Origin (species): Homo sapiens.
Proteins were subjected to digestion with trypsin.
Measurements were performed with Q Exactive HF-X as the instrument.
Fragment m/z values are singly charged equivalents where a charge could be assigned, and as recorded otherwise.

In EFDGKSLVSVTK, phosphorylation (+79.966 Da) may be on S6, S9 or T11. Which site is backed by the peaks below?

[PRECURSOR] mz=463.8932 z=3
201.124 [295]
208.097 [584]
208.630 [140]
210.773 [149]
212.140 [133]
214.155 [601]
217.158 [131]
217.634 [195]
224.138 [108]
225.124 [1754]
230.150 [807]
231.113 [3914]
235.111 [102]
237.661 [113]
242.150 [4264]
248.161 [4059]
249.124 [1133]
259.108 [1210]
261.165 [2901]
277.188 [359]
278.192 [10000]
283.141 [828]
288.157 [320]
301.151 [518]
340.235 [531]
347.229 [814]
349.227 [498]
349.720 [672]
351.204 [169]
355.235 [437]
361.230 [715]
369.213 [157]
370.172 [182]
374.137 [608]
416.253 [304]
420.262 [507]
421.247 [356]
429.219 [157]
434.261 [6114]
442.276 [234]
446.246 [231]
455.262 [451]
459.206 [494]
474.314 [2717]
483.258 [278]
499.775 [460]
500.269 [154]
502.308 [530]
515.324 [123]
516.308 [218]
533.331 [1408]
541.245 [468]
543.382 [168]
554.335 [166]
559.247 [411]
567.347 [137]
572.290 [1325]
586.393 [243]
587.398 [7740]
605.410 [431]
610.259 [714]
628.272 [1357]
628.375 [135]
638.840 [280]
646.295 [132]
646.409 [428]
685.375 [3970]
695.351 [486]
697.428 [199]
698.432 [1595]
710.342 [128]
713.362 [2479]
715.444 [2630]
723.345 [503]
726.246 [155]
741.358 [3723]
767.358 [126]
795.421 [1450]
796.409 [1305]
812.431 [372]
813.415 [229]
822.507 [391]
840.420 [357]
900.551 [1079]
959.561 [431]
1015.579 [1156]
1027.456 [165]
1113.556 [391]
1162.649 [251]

With the modification at S6, the peptide reads EFDGKS(+79.97)LVSVTK. Take y4 at 434.261, y5 at 533.331 and y6 at 646.409: this evidence fits S6 and not S9. When tested against y2 at 248.161, y4 at 434.261 and y5 at 533.331, the placement at S6 holds and the placement at T11 does not.

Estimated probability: 0.99
Labelled peaks:
y2: 248.161
y3: 347.229
y4: 434.261
y4(2+): 217.634
y5: 533.331
y6: 646.409
y7: 813.415
y9(2+): 499.775
y10: 1113.556
y2-18: 230.150
y4-18: 416.253
y4-18(2+): 208.630
y5-18: 515.324
y5-17: 516.308
y7-98: 715.444
y9-98: 900.551
y10-98: 1015.579
y11-98: 1162.649
b2-18: 259.108
b3-18: 374.137
b5-18: 559.247
b6-18: 726.246
a2: 249.124
internal-SVT: 288.157
internal-DGK: 301.151